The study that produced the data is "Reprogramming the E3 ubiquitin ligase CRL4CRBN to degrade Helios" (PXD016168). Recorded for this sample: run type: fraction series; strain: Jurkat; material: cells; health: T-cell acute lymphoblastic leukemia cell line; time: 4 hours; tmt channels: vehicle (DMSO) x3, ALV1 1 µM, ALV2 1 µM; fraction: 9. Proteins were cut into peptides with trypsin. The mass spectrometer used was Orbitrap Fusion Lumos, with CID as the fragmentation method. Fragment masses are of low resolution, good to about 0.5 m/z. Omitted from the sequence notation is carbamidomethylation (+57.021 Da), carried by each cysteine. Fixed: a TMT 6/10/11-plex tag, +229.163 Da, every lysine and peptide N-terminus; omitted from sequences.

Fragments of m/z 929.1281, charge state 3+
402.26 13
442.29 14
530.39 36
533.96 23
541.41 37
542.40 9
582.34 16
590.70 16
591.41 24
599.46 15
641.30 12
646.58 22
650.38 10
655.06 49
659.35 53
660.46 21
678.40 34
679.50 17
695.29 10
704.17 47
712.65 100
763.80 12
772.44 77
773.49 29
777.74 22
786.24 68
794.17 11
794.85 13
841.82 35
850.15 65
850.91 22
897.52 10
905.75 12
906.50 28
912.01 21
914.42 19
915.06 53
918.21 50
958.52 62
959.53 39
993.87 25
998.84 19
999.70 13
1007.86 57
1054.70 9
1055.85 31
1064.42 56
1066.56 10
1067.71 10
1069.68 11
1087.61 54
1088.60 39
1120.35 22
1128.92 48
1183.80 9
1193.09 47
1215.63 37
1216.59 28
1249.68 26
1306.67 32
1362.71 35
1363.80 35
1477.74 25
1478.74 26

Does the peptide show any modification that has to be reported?
No, there is none to report.

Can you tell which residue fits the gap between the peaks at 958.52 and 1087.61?
Gap: 129.09 | Match: glutamate (E) | Residue mass: 129.04

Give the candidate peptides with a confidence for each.
IVVHCNNNQDFQEWLEQLNR
Probability: 0.99

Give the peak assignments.
402.26 y3; 442.29 b2; 530.39 y4; 533.96 b7^2+; 541.41 b3; 542.40 b3 isotope; 641.30 y5-H2O; 655.06 b9^2+; 659.35 y5; 678.40 b4; 679.50 b4 isotope; 712.65 b10^2+; 772.44 y6; 773.49 y6 isotope; 786.24 b11^2+; 850.15 b12^2+; 914.42 b13^2+; 958.52 y7; 959.53 y7 isotope; 1007.86 b14^2+; 1054.70 y16^2+; 1064.42 b15^2+; 1066.56 b7; 1087.61 y8; 1088.60 y8 isotope; 1128.92 b16^2+; 1183.80 b17-H2O^2+; 1215.63 y9; 1216.59 y9 isotope; 1362.71 y10; 1363.80 y10 isotope; 1477.74 y11; 1478.74 y11 isotope